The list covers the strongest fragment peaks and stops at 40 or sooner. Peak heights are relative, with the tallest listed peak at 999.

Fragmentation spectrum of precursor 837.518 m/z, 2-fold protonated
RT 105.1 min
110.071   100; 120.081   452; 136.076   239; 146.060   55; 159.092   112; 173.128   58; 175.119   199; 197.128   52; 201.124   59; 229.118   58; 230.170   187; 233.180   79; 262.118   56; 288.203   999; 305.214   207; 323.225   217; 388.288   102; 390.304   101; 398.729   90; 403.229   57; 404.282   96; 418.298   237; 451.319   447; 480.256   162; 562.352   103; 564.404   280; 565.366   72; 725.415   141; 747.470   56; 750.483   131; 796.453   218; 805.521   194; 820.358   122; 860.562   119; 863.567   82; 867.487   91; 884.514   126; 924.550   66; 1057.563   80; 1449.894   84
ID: [TMTpro]-LFM[Oxidation]VLWLK[TMTpro]
Estimated confidence: confident, 99%
Modifications: a TMTpro tag on the N-terminus, oxidation on M3 and a TMTpro tag on K8 | Chemical formula: C70[13C]14H134N12[15N]4O16S | Intensity explained: 38% | Bond coverage: 6 of 7 | Protein: Chloride intracellular channel protein 1 (CLIC1, O00299) | Protein positions: 30-37 | Precursor neutral mass: 1673.021 Da
Peak identities:
- 120.081: Imm-F
- 159.092: Imm-W
- 305.214: whole tag
- 390.304: a1
- 418.298: b1
- 451.319: y1
- 564.404: y2
- 565.366: b2
- 747.470: b4-CH4SO
- 750.483: y3
- 805.521: parent-CH4SO(2+)
- 863.567: y4
- 924.550: b5

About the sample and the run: Taxon: Homo sapiens. Peptides were generated by digestion with trypsin. Data were collected with HCD fragmentation on Orbitrap Exploris 480.